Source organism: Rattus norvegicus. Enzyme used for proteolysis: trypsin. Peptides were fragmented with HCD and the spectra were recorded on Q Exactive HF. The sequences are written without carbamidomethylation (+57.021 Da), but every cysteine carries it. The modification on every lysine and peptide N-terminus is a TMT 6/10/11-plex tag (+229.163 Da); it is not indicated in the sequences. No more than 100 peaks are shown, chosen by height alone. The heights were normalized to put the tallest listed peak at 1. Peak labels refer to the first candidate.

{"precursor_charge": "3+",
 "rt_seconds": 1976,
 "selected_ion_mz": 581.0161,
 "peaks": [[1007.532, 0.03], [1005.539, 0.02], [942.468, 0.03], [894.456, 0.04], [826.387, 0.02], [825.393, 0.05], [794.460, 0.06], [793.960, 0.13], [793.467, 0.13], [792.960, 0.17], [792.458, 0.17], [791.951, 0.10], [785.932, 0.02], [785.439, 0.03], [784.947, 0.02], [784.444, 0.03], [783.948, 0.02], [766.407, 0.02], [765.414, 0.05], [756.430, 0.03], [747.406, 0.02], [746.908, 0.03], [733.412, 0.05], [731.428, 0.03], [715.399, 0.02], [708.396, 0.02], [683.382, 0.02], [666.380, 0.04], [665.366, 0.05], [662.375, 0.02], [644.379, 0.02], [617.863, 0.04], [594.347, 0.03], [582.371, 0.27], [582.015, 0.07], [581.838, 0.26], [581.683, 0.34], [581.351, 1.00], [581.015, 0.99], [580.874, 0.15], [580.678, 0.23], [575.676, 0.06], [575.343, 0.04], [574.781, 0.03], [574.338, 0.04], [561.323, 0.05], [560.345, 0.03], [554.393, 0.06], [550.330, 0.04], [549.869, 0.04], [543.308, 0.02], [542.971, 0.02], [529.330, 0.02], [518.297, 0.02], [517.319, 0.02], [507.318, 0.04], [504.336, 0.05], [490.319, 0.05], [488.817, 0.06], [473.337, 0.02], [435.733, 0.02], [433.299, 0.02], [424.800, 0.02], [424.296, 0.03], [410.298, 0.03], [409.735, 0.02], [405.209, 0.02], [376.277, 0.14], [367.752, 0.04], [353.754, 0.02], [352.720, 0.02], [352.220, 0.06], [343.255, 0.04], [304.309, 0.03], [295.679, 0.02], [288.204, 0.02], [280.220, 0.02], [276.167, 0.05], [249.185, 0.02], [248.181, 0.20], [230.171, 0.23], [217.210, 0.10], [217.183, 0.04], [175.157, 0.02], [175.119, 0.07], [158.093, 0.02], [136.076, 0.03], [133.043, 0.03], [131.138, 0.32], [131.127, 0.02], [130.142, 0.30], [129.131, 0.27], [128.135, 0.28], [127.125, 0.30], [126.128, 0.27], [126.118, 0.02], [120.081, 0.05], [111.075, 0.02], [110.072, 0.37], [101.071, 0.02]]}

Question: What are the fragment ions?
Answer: 376.277 (y1); 507.318 (y2); 594.347 (y3); 708.396 (y4); 765.414 (y5); 894.456 (y6); 1007.532 (y7); 367.752 (b2++); 424.296 (b3++); 488.817 (b4++); 517.319 (b5++); 574.338 (b6++); 617.863 (b7++); 683.382 (b8++); 575.343 (p-NH3+++); 581.015 (p+++); 120.081 (imm(F)); 230.171 (intact tag); 126.118 (reporter); 126.128 (reporter); 127.125 (reporter); 128.135 (reporter); 129.131 (reporter); 130.142 (reporter); 131.138 (reporter); 424.800 (b3++ isotope); 575.676 (p-NH3+++ isotope); 581.351 (p+++ isotope); 581.683 (p+++ 2nd isotope); 582.015 (p+++ 3rd isotope)

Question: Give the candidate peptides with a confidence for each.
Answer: KFLEGNSMK (confidence 99%)